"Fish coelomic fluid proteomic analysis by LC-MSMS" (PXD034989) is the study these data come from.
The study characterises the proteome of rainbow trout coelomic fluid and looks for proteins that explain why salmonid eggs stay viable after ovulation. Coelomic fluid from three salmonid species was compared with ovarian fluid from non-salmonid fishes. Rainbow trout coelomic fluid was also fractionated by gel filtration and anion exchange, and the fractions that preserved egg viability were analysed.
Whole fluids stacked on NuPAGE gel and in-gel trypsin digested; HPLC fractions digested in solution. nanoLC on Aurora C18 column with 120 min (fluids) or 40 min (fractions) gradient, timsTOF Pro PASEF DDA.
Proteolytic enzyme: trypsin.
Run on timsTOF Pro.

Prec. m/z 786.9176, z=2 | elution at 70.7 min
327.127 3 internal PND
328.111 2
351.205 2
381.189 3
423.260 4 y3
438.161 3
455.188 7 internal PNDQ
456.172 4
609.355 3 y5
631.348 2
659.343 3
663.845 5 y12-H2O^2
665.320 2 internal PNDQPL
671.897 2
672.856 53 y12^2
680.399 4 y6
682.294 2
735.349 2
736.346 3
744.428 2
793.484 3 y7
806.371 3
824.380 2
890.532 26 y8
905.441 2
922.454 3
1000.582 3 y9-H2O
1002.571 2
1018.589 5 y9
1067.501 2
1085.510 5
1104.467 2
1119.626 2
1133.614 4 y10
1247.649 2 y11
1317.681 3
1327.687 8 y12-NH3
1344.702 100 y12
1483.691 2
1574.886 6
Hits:
1) DLPNDQPLASVYIK (99%)
Formula: C71H113N17O23; Calculated monoisotopic mass: 1571.8195 Da; Share of listed intensity explained: 79%; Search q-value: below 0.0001; Precursor neutral mass: 1571.821 Da